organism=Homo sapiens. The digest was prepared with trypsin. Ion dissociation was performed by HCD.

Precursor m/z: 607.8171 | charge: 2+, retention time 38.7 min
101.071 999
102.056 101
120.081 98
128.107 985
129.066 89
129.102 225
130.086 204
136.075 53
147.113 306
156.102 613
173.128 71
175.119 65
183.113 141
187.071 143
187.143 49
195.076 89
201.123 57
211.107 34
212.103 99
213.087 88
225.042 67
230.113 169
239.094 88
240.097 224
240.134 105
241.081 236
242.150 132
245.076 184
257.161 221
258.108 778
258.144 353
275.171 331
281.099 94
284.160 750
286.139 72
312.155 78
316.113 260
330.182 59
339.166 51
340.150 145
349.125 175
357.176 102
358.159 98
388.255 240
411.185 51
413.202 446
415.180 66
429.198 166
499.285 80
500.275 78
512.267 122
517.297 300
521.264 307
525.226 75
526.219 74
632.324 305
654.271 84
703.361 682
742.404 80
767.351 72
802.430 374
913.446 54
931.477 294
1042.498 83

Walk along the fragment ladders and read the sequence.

At charge 2+, a precursor m/z of 607.8171 gives a neutral mass of 1213.620 Da.

y series, read from the C-terminus, beginning at water plus a proton (19.018):
y1 147.113: +128.095 = K
y2 275.171: +128.058 = Q
y3 388.255: +113.084 = L/I
y4 517.297: +129.042 = E
y5 632.324: +115.027 = D
y6 703.361: +71.037 = A
y7 802.430: +99.069 = V
y8 931.477: +129.047 = E
End of the y ladder to MH+: 283.15 = possibly P + W

b ions: N-terminus first, starting mass one proton (1.007):
b1 156.102: +155.095 = L/I with the terminal +42.01
b2 284.160: +128.058 = Q
b3 413.202: +129.042 = E
b4 512.267: +99.065 = V

The peptide assignment is [Acetyl]-IQEVADELQK, for which the calculated mass is 1213.619 Da. Note that the steps do not separate L from I.

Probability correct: 0.99
What each peak is: 101.07 is imm. Q, 128.11 is a1, 258.11 is int(QE), 284.16 is b2, 703.36 is y6, 156.10 is b1, 413.20 is b3, 802.43 is y7, 258.14 is y2-NH3, 275.17 is y2, 521.26 is y9-H2O++, 147.11 is y1, 632.32 is y5, 517.30 is y4, 931.48 is y8, 316.11 is int(ADE), 388.26 is y3, 129.10 is y1-H2O, 240.10 is int(QE-H2O), 257.16 is y2-H2O, 130.09 is y1-NH3, 245.08 is int(DE), 230.11 is int(QE-CO), 429.20 is int(ADEL), 340.15 is int(DEL-H2O), 187.07 is int(AD), 242.15 is int(LQ), 512.27 is b4, 357.18 is int(QEV), 102.06 is imm. E, 358.16 is int(DEL), 1042.50 is y9-NH3, 499.29 is y4-H2O, 500.28 is y4-NH3, 286.14 is int(VAD), 415.18 is int(EVAD), 339.17 is int(QEV-H2O)